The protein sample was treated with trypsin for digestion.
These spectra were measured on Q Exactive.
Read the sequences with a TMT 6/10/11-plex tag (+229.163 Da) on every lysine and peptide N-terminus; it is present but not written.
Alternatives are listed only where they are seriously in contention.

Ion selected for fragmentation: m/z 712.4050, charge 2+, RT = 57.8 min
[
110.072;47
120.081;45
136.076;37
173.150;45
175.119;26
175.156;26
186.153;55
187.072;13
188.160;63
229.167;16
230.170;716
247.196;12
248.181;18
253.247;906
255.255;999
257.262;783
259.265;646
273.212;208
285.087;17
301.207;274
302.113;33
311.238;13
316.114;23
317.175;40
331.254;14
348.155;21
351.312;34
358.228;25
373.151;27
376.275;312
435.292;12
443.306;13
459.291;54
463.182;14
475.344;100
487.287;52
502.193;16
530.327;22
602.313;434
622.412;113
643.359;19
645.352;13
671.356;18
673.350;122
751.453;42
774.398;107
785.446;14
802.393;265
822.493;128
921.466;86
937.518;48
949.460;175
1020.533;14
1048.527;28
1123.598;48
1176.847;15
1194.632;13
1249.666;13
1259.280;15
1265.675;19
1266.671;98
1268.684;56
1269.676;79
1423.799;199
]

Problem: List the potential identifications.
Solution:
* AWDAEFVK	high, 99%

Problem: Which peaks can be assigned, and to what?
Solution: 230.170 tag ion | 602.313 b3 | 376.275 y1 | 301.207 b1 | 802.393 b5 | 273.212 a1 | 1423.799 precursor | 949.460 b6 | 822.493 y5 | 673.350 b4 | 622.412 y3 | 774.398 a5 | 475.344 y2 | 921.466 a6 | 459.291 a2 | 487.287 b2 | 937.518 y6 | 1123.598 y7 | 120.081 immonium F | 751.453 y4 | 1048.527 b7 | 373.151 WDA internal | 316.114 DAE internal | 348.155 AEF internal | 502.193 WDAE internal | 463.182 DAEF internal | 1020.533 a7 | 645.352 a4

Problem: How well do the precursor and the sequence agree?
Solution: The mass error is +2.9 ppm, as the calculated m/z is 712.4029.